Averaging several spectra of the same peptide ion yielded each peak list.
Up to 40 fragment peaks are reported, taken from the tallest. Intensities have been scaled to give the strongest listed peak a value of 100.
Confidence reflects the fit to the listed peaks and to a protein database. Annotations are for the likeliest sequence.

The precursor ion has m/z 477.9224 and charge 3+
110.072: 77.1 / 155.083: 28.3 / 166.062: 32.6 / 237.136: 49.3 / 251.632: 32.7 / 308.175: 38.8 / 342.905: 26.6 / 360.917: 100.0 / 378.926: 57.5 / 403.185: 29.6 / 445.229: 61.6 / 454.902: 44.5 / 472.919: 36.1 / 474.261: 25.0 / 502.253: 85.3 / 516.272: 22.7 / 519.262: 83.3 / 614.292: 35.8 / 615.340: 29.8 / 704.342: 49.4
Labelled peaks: 110.07 [imm H]; 237.14 [b2]; 251.63 [b5++]; 308.18 [b3]; 403.19 [HAGH internal]; 474.26 [a5]; 502.25 [b5]; 519.26 [y4]; 615.34 [b6]; 704.34 [y6]
Interpretation: VHAGHLINAPM(+15.99)QK (99%)
Formula: C62H102N20O17S
Monoisotopic mass: 1430.7453 Da
Cleavages seen: 6 of 12

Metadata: Sample species: Escherichia coli. The experiment used HCD for fragmentation.